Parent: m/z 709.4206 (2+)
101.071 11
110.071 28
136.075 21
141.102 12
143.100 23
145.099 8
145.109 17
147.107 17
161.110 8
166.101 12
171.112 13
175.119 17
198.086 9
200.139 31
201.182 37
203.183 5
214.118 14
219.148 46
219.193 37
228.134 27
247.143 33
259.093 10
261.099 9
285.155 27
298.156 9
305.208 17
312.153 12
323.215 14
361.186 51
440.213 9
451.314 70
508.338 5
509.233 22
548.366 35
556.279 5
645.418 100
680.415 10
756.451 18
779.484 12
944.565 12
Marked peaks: 451.314 (y1 +K[+304.2054]), 548.366 (y2 +P), 645.418 (y3 +P), 944.565 (y6 +GIE), 247.143 (b2 +FV), 361.186 (b3 +N), 756.451 (y4-H2O), 219.148 (a2), 171.112 (internal LG), 200.139 (internal NL-CO), 214.118 (internal VN), 228.134 (internal NL), 285.155 (internal NLG), 305.208 (tag ion)
Leading candidate: FVNLGIEPPK[+304.2054] [0.99]
Modifications: an iTRAQ 8-plex tag on K10; Molecular formula: C60[13C]7H108N15[15N]O17; Calculated monoisotopic mass: 1416.8284 Da; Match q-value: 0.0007

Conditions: The peptides result from digestion with trypsin. Which instrument? Q Exactive.